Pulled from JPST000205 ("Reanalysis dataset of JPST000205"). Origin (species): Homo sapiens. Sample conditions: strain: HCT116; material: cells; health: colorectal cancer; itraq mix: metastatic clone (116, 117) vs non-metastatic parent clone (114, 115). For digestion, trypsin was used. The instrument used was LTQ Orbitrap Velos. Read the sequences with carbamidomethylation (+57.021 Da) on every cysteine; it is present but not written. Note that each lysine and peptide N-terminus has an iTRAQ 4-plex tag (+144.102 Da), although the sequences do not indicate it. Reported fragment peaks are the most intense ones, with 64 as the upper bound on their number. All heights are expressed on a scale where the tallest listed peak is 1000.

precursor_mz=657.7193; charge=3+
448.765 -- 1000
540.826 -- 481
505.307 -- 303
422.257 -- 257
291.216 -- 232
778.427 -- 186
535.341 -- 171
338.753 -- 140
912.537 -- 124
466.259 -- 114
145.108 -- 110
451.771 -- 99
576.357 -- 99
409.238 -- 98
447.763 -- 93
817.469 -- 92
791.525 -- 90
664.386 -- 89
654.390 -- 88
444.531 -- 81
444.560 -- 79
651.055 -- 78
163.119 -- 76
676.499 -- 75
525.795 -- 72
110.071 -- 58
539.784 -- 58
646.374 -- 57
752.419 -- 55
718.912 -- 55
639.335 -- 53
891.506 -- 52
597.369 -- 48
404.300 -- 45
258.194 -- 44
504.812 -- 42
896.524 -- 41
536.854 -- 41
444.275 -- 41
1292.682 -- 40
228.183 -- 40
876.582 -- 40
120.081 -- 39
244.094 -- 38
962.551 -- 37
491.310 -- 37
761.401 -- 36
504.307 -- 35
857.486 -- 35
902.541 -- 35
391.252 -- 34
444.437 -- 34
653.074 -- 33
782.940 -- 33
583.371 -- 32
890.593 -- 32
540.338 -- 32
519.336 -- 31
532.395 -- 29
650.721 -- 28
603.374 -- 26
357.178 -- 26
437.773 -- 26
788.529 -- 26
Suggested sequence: LHKNDIAINELMK, probability 99%
Formula: C79[13C]9H151N22[15N]3O23S; Monoisotopic mass: 1970.1348 Da; Bond coverage: 10 of 12; Source protein: 26S proteasome non-ATPase regulatory subunit 7 (PSMD7, P51665)
What each peak is: 291.216 y1 | 422.257 y2 | 535.341 y3 | 664.386 y4 | 778.427 y5 | 891.506 y6 | 962.551 y7 | 857.486 y12^2 | 258.194 b1 | 391.252 b4^2 | 896.524 b5 | 448.765 b5^2 | 505.307 b6^2 | 540.826 b7^2 | 597.369 b8^2 | 654.390 b9^2 | 718.912 b10^2 | 646.374 y4-H2O | 761.401 y5-NH3 | 244.094 int(NE) | 357.178 int(INE) | 639.335 int(HKND) | 110.071 imm. H | 145.108 whole tag
Further peaks fit a co-eluting peptide: GKEVDNFVDKLK (3+, m/z 656.73): 404.300 y2 | 603.374 b3 | 676.499 y3 | 791.525 y4 | 817.469 b5 | 890.593 y5 | 1292.682 b9